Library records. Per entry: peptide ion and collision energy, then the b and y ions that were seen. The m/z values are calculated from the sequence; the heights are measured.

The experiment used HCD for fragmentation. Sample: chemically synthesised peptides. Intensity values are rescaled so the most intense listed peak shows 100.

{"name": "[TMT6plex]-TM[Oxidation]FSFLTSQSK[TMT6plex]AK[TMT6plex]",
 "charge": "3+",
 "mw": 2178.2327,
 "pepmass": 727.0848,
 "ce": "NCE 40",
 "peakList": {"376.2757": [100, "y1"], "447.3128": [76, "y2"], "331.2179": [69, "b1"], "1207.7411": [61, "y7"], "891.6028": [54, "y4"], "734.4504": [52, "y9 2+"], "1106.6934": [51, "y6"], "553.8503": [50, "y6 2+"], "604.3741": [38, "y7 2+"], "777.9664": [35, "y10 2+"], "446.3050": [28, "y4 2+"], "510.3343": [26, "y5 2+"], "660.9162": [25, "y8 2+"], "851.5006": [25, "y11 2+"], "1320.8251": [24, "y8"], "804.5707": [23, "y3"], "859.4221": [22, "b5"], "712.3537": [19, "b4"], "478.2533": [17, "b2"], "1019.6614": [16, "y5"], "402.7890": [14, "y3 2+"], "625.3217": [12, "b3"], "1554.9255": [10, "y10"], "902.4894": [8, "b12 2+"], "1467.8936": [7, "y9"]}}

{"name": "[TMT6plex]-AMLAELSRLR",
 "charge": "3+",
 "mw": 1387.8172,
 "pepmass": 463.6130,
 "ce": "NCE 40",
 "peakList": {"175.1190": [100, "y1"], "432.2478": [96, "b2"], "545.3318": [80, "b3"], "616.3690": [58, "b4"], "301.2073": [50, "b1"], "322.7137": [44, "y5 2+"], "745.4116": [28, "b5"], "288.2030": [20, "y2"], "479.2956": [13, "y8 2+"], "531.3362": [10, "y4"], "644.4202": [10, "y5"], "544.8159": [9, "y9 2+"], "551.3181": [9, "b8 2+"], "844.4999": [9, "y7"], "422.7536": [8, "y7 2+"], "266.1717": [6, "y4 2+"], "222.6557": [3, "y3 2+"], "387.2350": [3, "y6 2+"], "957.5840": [3, "y8"]}}

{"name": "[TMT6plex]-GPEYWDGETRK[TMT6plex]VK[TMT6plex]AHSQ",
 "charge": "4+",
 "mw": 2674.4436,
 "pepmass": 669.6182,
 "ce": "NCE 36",
 "peakList": {"567.0054": [100, "y11 3+"], "977.4566": [33, "b6"], "504.9840": [31, "y9 3+"], "513.2870": [25, "b3"], "676.3503": [21, "b4"], "147.0764": [11, "y1"], "287.1917": [10, "b1"], "797.0937": [10, "y16 3+"], "626.3368": [7, "b12 3+"], "371.1674": [6, "y3"], "907.5179": [6, "y12 2+"], "234.1084": [5, "y2"], "721.7286": [5, "y14 3+"], "1163.5206": [5, "b8"], "862.4297": [4, "b5"], "1000.5576": [4, "y13 2+"], "471.3015": [3, "y8 3+"], "605.3477": [3, "y12 3+"], "667.3741": [3, "y13 3+"], "799.4623": [3, "y5"], "442.2045": [2, "y4"], "628.3979": [2, "y7 2+"], "745.4227": [2, "b13 3+"], "814.7881": [2, "b15 3+"], "898.5308": [2, "y6"], "1082.0892": [2, "y14 2+"], "1146.6105": [2, "y15 2+"], "384.2444": [1, "b2"]}}

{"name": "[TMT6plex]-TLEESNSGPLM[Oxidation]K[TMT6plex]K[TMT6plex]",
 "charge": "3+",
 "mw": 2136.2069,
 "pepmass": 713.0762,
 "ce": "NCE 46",
 "peakList": {"331.2179": [100, "b1"], "573.3445": [91, "b3"], "702.3871": [65, "b4"], "444.3019": [60, "b2"], "376.2757": [57, "y1"], "789.4192": [34, "b5"], "903.4621": [26, "b6"], "1047.5156": [25, "b8"], "733.5336": [16, "y2"], "990.4941": [16, "b7"], "367.2704": [12, "y2 2+"], "1144.5684": [4, "b9"], "1257.6525": [4, "b10"], "545.8566": [1, "y5 2+"], "1761.9457": [1, "b12"]}}

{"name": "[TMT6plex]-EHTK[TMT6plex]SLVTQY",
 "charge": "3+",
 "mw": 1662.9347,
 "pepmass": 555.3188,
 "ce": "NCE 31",
 "peakList": {"627.3845": [100, "b7 2+"], "577.8503": [90, "b6 2+"], "677.9084": [48, "b8 2+"], "521.3083": [26, "b5 2+"], "741.9377": [24, "b9 2+"], "182.0812": [18, "y1"], "477.7923": [13, "b4 2+"], "310.1397": [5, "y2"], "359.2128": [5, "b1"], "496.2717": [5, "b2"], "411.1874": [4, "y3"], "299.1633": [3, "b3 2+"], "248.6395": [1, "b2 2+"]}}

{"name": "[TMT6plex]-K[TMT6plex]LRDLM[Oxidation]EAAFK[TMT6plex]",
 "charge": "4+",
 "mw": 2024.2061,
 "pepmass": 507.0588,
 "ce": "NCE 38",
 "peakList": {"523.3442": [100, "y2"], "376.2757": [95, "y1"], "594.3813": [65, "y3"], "454.2723": [42, "b7 3+"], "477.9513": [37, "b8 3+"], "324.5516": [29, "b4 3+"], "680.9048": [21, "b7 2+"], "665.4184": [17, "y4"], "262.1757": [15, "y2 2+"], "486.3238": [15, "b4 2+"], "716.4233": [14, "b8 2+"], "501.6303": [13, "b9 3+"], "411.2581": [12, "b6 3+"], "751.9419": [7, "b9 2+"], "362.2463": [6, "b5 3+"], "542.8658": [5, "b5 2+"], "616.3835": [5, "b6 2+"], "794.4610": [5, "y5"], "825.4761": [3, "b10 2+"], "350.7597": [2, "b2 2+"], "428.8103": [2, "b3 2+"], "286.2093": [1, "b3 3+"], "294.2177": [1, "b1 2+"], "297.6943": [1, "y3 2+"]}}

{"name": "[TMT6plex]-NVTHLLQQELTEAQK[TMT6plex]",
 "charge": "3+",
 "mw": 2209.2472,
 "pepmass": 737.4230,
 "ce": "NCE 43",
 "peakList": {"341.1977": [100, "b4 2+"], "544.3292": [71, "b3"], "681.3881": [60, "b4"], "397.7397": [51, "b5 2+"], "376.2757": [32, "y1"], "575.3714": [31, "y3"], "443.2816": [23, "b2"], "504.3343": [23, "y2"], "805.4617": [23, "y5"], "794.4722": [21, "b5"], "518.3110": [17, "b7 2+"], "704.4140": [17, "y4"], "454.2818": [15, "b6 2+"], "344.2131": [14, "b1"], "907.5563": [10, "b6"], "918.5458": [10, "y6"], "582.3403": [7, "b8 2+"], "1047.5884": [6, "y7"], "646.8616": [4, "b9 2+"], "1035.6149": [3, "b7"], "1175.6470": [2, "y8"]}}

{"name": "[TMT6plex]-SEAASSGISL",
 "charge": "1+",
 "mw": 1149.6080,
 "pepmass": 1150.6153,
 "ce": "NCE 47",
 "peakList": {"446.2448": [100, "b2"], "317.2022": [48, "b1"], "517.2819": [43, "b3"], "588.3190": [18, "b4"], "675.3511": [10, "b5"], "762.3831": [3, "b6"], "132.1019": [2, "y1"], "219.1339": [2, "y2"], "819.4046": [2, "b7"]}}

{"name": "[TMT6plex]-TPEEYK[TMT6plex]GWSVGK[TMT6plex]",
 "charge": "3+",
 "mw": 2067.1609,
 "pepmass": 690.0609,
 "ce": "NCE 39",
 "peakList": {"331.2179": [100, "b1"], "433.2972": [51, "y2"], "619.3976": [31, "y4"], "869.4824": [21, "y11 2+"], "376.2757": [20, "y1"], "862.4984": [19, "y6"], "532.3656": [17, "y3"], "686.3558": [11, "b4"], "557.3132": [9, "b3"], "805.4769": [9, "y5"], "603.8422": [7, "b6 2+"], "691.9135": [7, "y8 2+"], "610.3818": [6, "y7 2+"], "632.3529": [4, "b7 2+"], "756.4348": [4, "y9 2+"], "768.9086": [4, "b9 2+"], "849.4192": [4, "b5"], "725.3926": [3, "b8 2+"], "818.4427": [2, "b10 2+"], "820.9561": [2, "y10 2+"], "1263.6985": [1, "b7"]}}

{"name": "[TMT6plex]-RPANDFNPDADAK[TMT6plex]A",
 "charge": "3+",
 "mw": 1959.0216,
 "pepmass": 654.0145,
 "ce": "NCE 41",
 "peakList": {"392.2192": [100, "b5 2+"], "518.3500": [39, "y3"], "522.7748": [23, "b7 2+"], "704.4140": [22, "y5"], "783.4311": [21, "b5"], "447.3128": [19, "y2"], "633.3769": [16, "y4"], "386.2713": [13, "b1"], "916.4937": [13, "y7"], "628.8147": [11, "b9 2+"], "819.4410": [11, "y6"], "465.7534": [9, "b6 2+"], "1044.5424": [9, "b7"], "334.7057": [8, "b4 2+"], "589.3062": [7, "y9 2+"], "721.8467": [5, "b11 2+"], "930.4995": [5, "b6"], "571.3012": [3, "b8 2+"], "668.4041": [3, "b4"]}}

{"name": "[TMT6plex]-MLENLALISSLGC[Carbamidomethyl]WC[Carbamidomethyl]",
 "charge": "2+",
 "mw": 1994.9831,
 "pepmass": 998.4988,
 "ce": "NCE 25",
 "peakList": {"1127.6696": [100, "b8"], "1014.5855": [77, "b7"], "365.1278": [73, "y2"], "901.5015": [45, "b6"], "869.3281": [41, "y7"], "1214.7017": [29, "b9"], "582.1799": [22, "y4"], "525.1584": [20, "y3"], "830.4644": [19, "b5"], "695.2640": [17, "y5"], "1631.8699": [17, "b13"], "782.2960": [15, "y6"], "1471.8391": [14, "b12"], "982.4121": [12, "y8"], "1301.7336": [9, "b10"], "1414.8177": [9, "b11"], "179.0485": [8, "y1"], "717.3802": [7, "b4"], "603.3373": [6, "b3"], "1095.4962": [5, "y9"], "474.2948": [3, "b2"], "361.2107": [2, "b1"], "1166.5333": [2, "y10"]}}

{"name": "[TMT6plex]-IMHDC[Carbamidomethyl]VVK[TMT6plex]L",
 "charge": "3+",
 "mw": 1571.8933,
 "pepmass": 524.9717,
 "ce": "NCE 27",
 "peakList": {"443.7093": [100, "b5 2+"], "588.4282": [87, "y3"], "489.3598": [73, "y2"], "493.2435": [65, "b6 2+"], "363.6939": [45, "b4 2+"], "542.7777": [25, "b7 2+"], "687.4966": [23, "y4"], "611.3537": [16, "b3"], "474.2948": [14, "b2"], "306.1805": [12, "b3 2+"], "847.5273": [12, "y5"], "726.3806": [8, "b4"], "962.5542": [4, "y6"], "424.2673": [3, "y5 2+"], "343.2543": [2, "b1"], "481.7808": [2, "y6 2+"], "550.3102": [2, "y7 2+"], "886.4113": [2, "b5"], "615.8304": [1, "y8 2+"], "985.4797": [1, "b6"]}}

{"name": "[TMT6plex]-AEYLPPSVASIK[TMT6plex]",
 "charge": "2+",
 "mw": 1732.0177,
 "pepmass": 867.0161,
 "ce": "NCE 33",
 "peakList": {"706.3973": [100, "b4"], "1027.6349": [97, "y8"], "593.3132": [69, "b3"], "430.2499": [34, "b2"], "514.3211": [25, "y8 2+"], "376.2757": [24, "y1"], "930.5822": [16, "y7"], "576.3918": [14, "y3"], "647.4290": [13, "y4"], "301.2073": [11, "b1"], "1140.7190": [8, "y9"], "489.3598": [7, "y2"], "803.4501": [6, "b5"], "833.5294": [6, "y6"], "746.4974": [3, "y5"], "1303.7823": [3, "y10"], "465.7947": [2, "y7 2+"], "1086.6033": [2, "b8"], "1157.6404": [2, "b9"], "1244.6724": [2, "b10"], "1357.7565": [2, "b11"], "1432.8250": [2, "y11"], "987.5349": [1, "b7"]}}

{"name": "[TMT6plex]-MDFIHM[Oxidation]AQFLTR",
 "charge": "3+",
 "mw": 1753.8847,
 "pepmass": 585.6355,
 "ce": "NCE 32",
 "peakList": {"736.3901": [100, "b4"], "437.2281": [62, "b5 2+"], "735.4148": [57, "y6"], "623.3060": [50, "b3"], "510.7458": [33, "b6 2+"], "476.2376": [28, "b2"], "510.2582": [26, "y8 2+"], "664.3777": [21, "y5"], "882.4502": [21, "y7"], "536.3191": [16, "y4"], "175.1190": [11, "y1"], "546.2644": [10, "b7 2+"], "610.2937": [9, "b8 2+"], "683.8279": [6, "b9 2+"], "389.2507": [5, "y3"], "873.4490": [5, "b5"], "1019.5091": [5, "y8"], "276.1666": [4, "y2"], "640.3344": [4, "y10 2+"], "361.2107": [2, "b1"], "441.7287": [2, "y7 2+"], "566.8002": [1, "y9 2+"], "740.3699": [1, "b10 2+"]}}